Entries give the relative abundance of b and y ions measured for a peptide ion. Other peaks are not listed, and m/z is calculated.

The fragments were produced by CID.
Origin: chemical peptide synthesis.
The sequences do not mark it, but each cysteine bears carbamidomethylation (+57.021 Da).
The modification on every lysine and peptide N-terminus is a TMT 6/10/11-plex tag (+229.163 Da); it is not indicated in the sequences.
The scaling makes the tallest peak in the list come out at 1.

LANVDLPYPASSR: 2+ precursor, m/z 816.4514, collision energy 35
#1 (343.254,0.080) b1+
#2 (414.291,0.070) b2+
#3 (517.273,0.080) y5+
#4 (528.334,0.120) b3+
#5 (627.403,0.070) b4+
#6 (680.336,0.010) y6+
#7 (742.430,0.970) b5+
#8 (777.389,0.210) y7+
#9 (855.514,0.180) b6+
#10 (890.473,1.000) y8+
#11 (952.567,0.020) b7+
#12 (1005.500,0.120) y9+
#13 (1104.568,0.050) y10+
#14 (1115.630,0.140) b8+
#15 (1218.611,0.100) y11+
#16 (1283.720,0.020) b10+
#17 (1289.648,0.140) y12+
#18 (1457.784,0.030) b12+

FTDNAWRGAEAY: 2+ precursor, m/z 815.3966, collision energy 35
#1 (377.239,0.090) b1+
#2 (478.286,0.060) b2+
#3 (560.790,0.240) b7++
#4 (589.301,0.030) b8++
#5 (593.313,0.880) b3+
#6 (624.820,0.090) b9++
#7 (666.321,0.060) y6+
#8 (689.341,0.650) b10++
#9 (707.356,0.110) b4+
#10 (724.860,0.510) b11++
#11 (778.393,0.220) b5+
#12 (852.400,0.080) y7+
#13 (923.437,0.060) y8+
#14 (964.473,0.130) b6+
#15 (1037.480,1.000) y9+
#16 (1120.574,0.020) b7+
#17 (1152.507,0.070) y10+
#18 (1248.632,0.010) b9+
#19 (1253.555,0.220) y11+

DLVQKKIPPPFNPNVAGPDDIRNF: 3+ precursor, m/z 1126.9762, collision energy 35
#1 (345.197,0.020) b1+
#2 (458.281,0.020) b2+
#3 (521.837,0.010) b5++
#4 (549.314,0.200) y4+
#5 (557.350,0.020) b3+
#6 (664.341,0.060) y5+
#7 (685.408,0.030) b4+
#8 (700.466,0.560) b6++
#9 (757.008,1.000) b7++
#10 (805.534,0.050) b8++
#11 (836.908,0.020) y15++
#12 (876.421,0.030) y7+
#13 (885.434,0.130) y16++
#14 (933.442,0.350) y8+
#15 (976.121,0.020) b11++
#16 (1004.480,0.100) y9+
#17 (1033.142,0.170) b12++
#18 (1042.666,0.040) b5+
#19 (1103.548,0.020) y10+
#20 (1138.690,0.030) b14++
#21 (1169.131,0.050) y19++
#22 (1188.224,0.080) b15++
#23 (1217.591,0.010) y11+
#24 (1223.743,0.080) b16++
#25 (1252.254,0.020) b17++
#26 (1314.644,0.130) y12+
#27 (1347.760,0.020) y20++
#28 (1358.294,0.060) b19++
#29 (1399.924,0.110) b6+
#30 (1411.790,0.020) y21++
#31 (1415.807,0.210) b20++
#32 (1428.687,0.020) y13+
#33 (1461.324,0.010) y22++
#34 (1513.008,0.430) b7+
#35 (1517.866,0.040) y23++
#36 (1575.755,0.030) y14+
#37 (1610.061,0.010) b8+
#38 (1672.808,0.050) y15+
#39 (1769.861,0.050) y16+
#40 (1866.913,0.350) y17+
#41 (1979.997,0.010) y18+

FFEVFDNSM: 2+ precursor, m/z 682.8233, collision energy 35
#1 (237.090,0.120) y2+
#2 (351.133,0.040) y3+
#3 (377.239,0.080) b1+
#4 (466.160,0.200) y4+
#5 (524.307,0.120) b2+
#6 (613.229,0.560) y5+
#7 (653.350,0.320) b3+
#8 (712.297,0.160) y6+
#9 (752.418,1.000) b4+
#10 (841.340,0.080) y7+
#11 (899.486,0.760) b5+
#12 (1014.513,0.320) b6+
#13 (1128.556,0.440) b7+
#14 (1215.588,0.080) b8+

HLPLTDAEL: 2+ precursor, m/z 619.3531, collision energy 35
#1 (332.182,0.010) y3+
#2 (345.729,0.010) b4++
#3 (367.229,0.020) b1+
#4 (396.252,0.010) b5++
#5 (447.209,0.010) y4+
#6 (453.766,0.260) b6++
#7 (480.313,0.210) b2+
#8 (489.285,0.380) b7++
#9 (548.256,0.040) y5+
#10 (553.806,1.000) b8++
#11 (690.450,0.070) b4+
#12 (758.393,0.120) y7+
#13 (791.498,0.060) b5+
#14 (871.477,0.010) y8+
#15 (906.525,0.060) b6+
#16 (977.562,0.100) b7+
#17 (1106.604,0.010) b8+

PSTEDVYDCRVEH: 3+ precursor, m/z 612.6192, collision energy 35
#1 (285.119,0.010) y2+
#2 (350.663,0.100) y5++
#3 (384.188,0.010) y3+
#4 (408.177,0.020) y6++
#5 (414.255,0.010) b2+
#6 (489.709,0.110) y7++
#7 (515.303,0.030) b3+
#8 (539.243,0.310) y8++
#9 (540.289,0.130) y4+
#10 (596.756,0.050) y9++
#11 (644.345,0.050) b4+
#12 (661.278,0.020) y10++
#13 (700.320,0.070) y5+
#14 (726.835,0.090) b10++
#15 (759.372,0.350) b5+
#16 (776.369,0.130) b11++
#17 (815.346,0.110) y6+
#18 (840.890,1.000) b12++
#19 (858.441,0.140) b6+
#20 (978.410,0.070) y7+
#21 (1021.504,0.010) b7+
#22 (1136.531,0.090) b8+

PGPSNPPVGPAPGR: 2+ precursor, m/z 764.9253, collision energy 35
#1 (329.193,0.090) y3+
#2 (384.244,0.150) b2+
#3 (400.230,0.010) y4+
#4 (481.297,0.010) b3+
#5 (497.283,0.070) y5+
#6 (554.305,0.210) y6+
#7 (568.329,0.100) b4+
#8 (653.373,0.040) y7+
#9 (682.372,1.000) b5+
#10 (750.426,0.140) y8+
#11 (779.425,0.080) b6+
#12 (847.478,0.970) y9+
#13 (876.478,0.010) b7+
#14 (961.521,0.120) y10+
#15 (975.546,0.280) b8+
#16 (1032.568,0.170) b9+
#17 (1048.553,0.040) y11+
#18 (1129.620,0.020) b10+
#19 (1145.606,0.320) y12+
#20 (1200.657,0.270) b11+
#21 (1202.628,0.170) y13+
#22 (1354.732,0.080) b13+

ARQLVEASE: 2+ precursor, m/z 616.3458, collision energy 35
#1 (235.092,0.090) y2+
#2 (306.130,0.010) y3+
#3 (349.729,0.060) b4++
#4 (399.263,0.150) b5++
#5 (435.172,0.040) y4+
#6 (457.308,0.040) b2+
#7 (463.785,1.000) b6++
#8 (499.303,0.540) b7++
#9 (534.241,0.150) y5+
#10 (542.819,0.430) b8++
#11 (585.367,0.040) b3+
#12 (698.451,0.050) b4+
#13 (797.519,0.150) b5+
#14 (926.562,0.180) b6+
#15 (931.484,0.020) y8+
#16 (997.599,0.140) b7+
#17 (1084.631,0.030) b8+